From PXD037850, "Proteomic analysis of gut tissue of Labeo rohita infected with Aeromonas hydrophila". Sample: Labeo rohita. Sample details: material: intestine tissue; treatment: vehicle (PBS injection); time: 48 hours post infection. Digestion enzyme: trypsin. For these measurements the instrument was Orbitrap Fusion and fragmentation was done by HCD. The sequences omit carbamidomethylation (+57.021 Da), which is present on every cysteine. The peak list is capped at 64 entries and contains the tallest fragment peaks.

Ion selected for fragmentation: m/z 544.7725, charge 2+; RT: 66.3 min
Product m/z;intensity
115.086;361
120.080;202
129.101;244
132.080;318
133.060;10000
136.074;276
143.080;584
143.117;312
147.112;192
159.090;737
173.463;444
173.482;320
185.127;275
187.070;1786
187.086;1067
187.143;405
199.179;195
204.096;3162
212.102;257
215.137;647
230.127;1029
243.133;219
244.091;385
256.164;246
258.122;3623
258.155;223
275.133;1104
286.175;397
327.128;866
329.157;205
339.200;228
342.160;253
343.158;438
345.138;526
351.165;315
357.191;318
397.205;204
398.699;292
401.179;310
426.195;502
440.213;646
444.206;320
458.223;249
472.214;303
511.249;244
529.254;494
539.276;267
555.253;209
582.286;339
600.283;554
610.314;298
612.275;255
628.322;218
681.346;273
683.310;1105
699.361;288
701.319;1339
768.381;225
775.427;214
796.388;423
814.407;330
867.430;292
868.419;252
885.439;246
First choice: AWVDQTIAAN
Estimated probability: 99%
Modified residues: none
Elemental formula: C48H73N13O16
Monoisotopic mass: 1087.5298 Da
Precursor error: +0.6 ppm
Neutral mass: 1087.530 Da
Order taken from the database: A1-W2, Q5-T6
Peaks accounted for: y(1) at 133.060; y(2) at 204.096; y(3) at 275.133; b(2) at 258.122; b(3) at 357.191; b(4) at 472.214; b(6) at 701.319; b(7) at 814.407; b(8) at 885.439; y(2)-NH3 at 187.070; b(6)-H2O at 683.310; b(7)-H2O at 796.388; b(8)-H2O at 867.430; b(8)-NH3 at 868.419; a(2) at 230.127; internal AA-CO at 115.086; internal AA at 143.080; internal IA at 185.127; internal TI-CO at 187.143; internal TI at 215.137; internal DQ at 244.091; internal IAA at 256.164; internal TIA at 286.175; internal DQT-H2O at 327.128; internal VDQ at 343.158; internal DQT at 345.138; internal WVD at 401.179; internal VDQT at 444.206; internal DQTI at 458.223; immonium W at 159.090